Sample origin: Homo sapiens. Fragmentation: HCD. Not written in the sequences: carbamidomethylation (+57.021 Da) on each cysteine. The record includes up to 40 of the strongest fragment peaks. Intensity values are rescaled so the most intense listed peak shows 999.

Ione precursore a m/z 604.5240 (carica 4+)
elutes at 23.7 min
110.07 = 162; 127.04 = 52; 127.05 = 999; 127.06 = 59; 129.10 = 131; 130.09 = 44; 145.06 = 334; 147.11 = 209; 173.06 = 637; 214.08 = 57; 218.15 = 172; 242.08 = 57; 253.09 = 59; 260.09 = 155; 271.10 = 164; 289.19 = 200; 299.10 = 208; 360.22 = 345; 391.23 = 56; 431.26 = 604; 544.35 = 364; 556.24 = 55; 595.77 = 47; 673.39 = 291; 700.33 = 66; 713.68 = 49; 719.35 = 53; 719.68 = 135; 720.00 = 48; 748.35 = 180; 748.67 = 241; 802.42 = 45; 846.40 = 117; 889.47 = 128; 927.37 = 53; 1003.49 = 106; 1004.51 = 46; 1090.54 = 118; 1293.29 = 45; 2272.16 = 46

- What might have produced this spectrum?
  GDSGSEGHSSLSSHSNSEELAAAAK [almost certain, 99%]

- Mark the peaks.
  173.06 is b2, 431.26 is y5, 544.35 is y6, 360.22 is y4, 145.06 is a2, 673.39 is y7, 147.11 is y1, 299.10 is b4-H2O, 289.19 is y3, 748.35 is y23³⁺, 218.15 is y2, 110.07 is Imm-H, 260.09 is b3, 129.10 is y1-H2O, 889.47 is y9, 1090.54 is y11, 700.33 is y21³⁺, 242.08 is b3-H2O, 927.37 is b19-H2O²⁺, 130.09 is y1-NH3

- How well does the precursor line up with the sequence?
  Using the theoretical m/z of 604.5218, one obtains an error of +3.6 ppm.